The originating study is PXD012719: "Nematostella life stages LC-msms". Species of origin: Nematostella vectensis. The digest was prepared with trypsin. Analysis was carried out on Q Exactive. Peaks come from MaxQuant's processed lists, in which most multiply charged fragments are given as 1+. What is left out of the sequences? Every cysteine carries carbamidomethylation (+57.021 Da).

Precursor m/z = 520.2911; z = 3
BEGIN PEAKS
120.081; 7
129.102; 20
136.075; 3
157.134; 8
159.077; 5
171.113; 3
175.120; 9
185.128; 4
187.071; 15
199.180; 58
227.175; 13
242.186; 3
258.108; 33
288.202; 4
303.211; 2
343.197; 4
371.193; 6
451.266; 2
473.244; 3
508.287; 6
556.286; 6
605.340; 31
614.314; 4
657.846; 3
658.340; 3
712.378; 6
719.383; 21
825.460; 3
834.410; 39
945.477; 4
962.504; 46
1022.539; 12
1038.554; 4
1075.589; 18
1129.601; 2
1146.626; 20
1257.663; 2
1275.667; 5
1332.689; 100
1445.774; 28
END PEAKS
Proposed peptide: LLGEALKDNPGYLR (confident, 99%)
Molecular formula: C70H115N19O21; Theoretical neutral mass: 1557.8515 Da; Precursor error: -0.0 ppm; Matched intensity: 88%; Bonds covered: 13 of 13; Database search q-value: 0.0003; Source protein: Prohibitin (NEMVEDRAFT_v1g242223, A7S1L7); Position in protein: 236-249; Observed mass: 1557.851 Da
Explained peaks: immonium Y 136.08, internal-AL-CO 157.13, internal-GE-CO 159.08, internal-LG 171.11, y1 175.12, internal-AL 185.13, internal-GE 187.07, a2 199.18, b2 227.18, internal-LK 242.19, internal-GEA 258.11, y2 288.20, internal-LGEA 371.19, y3 451.27, y8-NH3^2 473.24, y4 508.29, y5 605.34, y12-H2O^2 657.85, y12-NH3^2 658.34, y6 719.38, y7 834.41, y8-NH3 945.48, y8 962.50, y9 1075.59, y10-NH3 1129.60, y10 1146.63, y11-H2O 1257.66, y11 1275.67, y12 1332.69, y13 1445.77